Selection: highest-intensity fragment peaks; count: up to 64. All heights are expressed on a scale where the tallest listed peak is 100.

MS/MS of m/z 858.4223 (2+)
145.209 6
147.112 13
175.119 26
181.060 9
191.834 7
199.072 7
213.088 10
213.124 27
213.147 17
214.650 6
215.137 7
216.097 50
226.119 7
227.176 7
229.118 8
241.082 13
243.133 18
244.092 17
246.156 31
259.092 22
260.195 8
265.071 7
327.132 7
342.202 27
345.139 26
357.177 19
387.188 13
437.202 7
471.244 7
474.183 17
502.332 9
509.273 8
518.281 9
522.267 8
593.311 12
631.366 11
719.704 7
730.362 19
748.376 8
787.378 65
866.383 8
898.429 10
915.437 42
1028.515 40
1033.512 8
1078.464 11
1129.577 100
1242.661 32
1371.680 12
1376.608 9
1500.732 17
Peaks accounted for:
175.119  y1 +R
246.156  y2 +A
522.267  y4 +FE
593.311  y5 +A
730.362  y6 +H
787.378  y7 +G
915.437  y8 +Q
1028.515  y9 +L
1129.577  y10 +T
1242.661  y11 +I
1371.680  y12 +E
1500.732  y13 +E
216.097  b2 +SQ
345.139  b3 +E
474.183  b4 +E
898.429  y8-NH3
199.072  b2-NH3
327.132  b3-H2O
215.137  IT internal
241.082  EE-H2O internal
243.133  EI internal
259.092  EE internal
Ranking:
* SQEEITLQGHAFEAR [0.99]
Molecular formula: C73H114N22O26
Calculated monoisotopic mass: 1714.8275 Da
Bond coverage: 12 of 14
Observed mass: 1714.830 Da
Specificity: one end was not made by the enzyme

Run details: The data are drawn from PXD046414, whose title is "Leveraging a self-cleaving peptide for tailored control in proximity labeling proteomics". Sample source (organism): Homo sapiens. The sample: material: cells; extract: streptavidin pull-down of biotinylated proteins. Enzyme used for proteolysis: trypsin. The instrument was Q Exactive HF. Fragment peaks have been charge-reduced to 1+ wherever their charge could be determined.